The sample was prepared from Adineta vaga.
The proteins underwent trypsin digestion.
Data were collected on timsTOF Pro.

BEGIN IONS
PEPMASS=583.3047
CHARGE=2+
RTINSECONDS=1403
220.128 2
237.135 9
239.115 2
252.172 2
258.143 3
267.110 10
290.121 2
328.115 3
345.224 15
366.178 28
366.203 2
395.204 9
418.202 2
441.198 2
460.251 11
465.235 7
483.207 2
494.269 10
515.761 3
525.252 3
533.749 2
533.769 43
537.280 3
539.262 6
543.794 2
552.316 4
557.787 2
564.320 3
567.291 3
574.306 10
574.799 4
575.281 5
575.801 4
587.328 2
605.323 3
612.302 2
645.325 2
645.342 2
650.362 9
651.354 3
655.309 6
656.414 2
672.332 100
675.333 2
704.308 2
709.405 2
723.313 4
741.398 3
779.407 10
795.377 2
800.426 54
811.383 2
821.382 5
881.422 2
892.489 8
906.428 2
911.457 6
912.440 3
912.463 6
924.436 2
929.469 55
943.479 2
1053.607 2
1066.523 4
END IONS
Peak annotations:
m/z 345.224: y3 +LGR
m/z 460.251: y4 +D
m/z 575.281: y5 +D
m/z 672.332: y6 +P
m/z 800.426: y7 +K
m/z 929.469: y8 +E
m/z 465.235: y8(2+)
m/z 1066.523: y9 +H
m/z 533.769: y9(2+)
m/z 237.135: b2 +VH
m/z 366.178: b3 +E
m/z 494.269: b4 +K
m/z 821.382: b7 +PDD
m/z 655.309: y6-NH3
m/z 911.457: y8-H2O
m/z 912.440: y8-NH3
m/z 525.252: y9-NH3(2+)
m/z 239.115: HE-CO internal
m/z 258.143: EK internal
m/z 267.110: HE internal
m/z 328.115: PDD internal
m/z 395.204: HEK internal
m/z 441.198: PDDL internal
m/z 912.463: y8-H2O iso1
Best hit: VHEKPDDLGR (confidence 99%)
Molecular formula: C49H80N16O17
Monoisotopic mass: 1164.5887 Da
Error: +5.2 ppm
Explained intensity: 75%
Observed mass: 1164.595 Da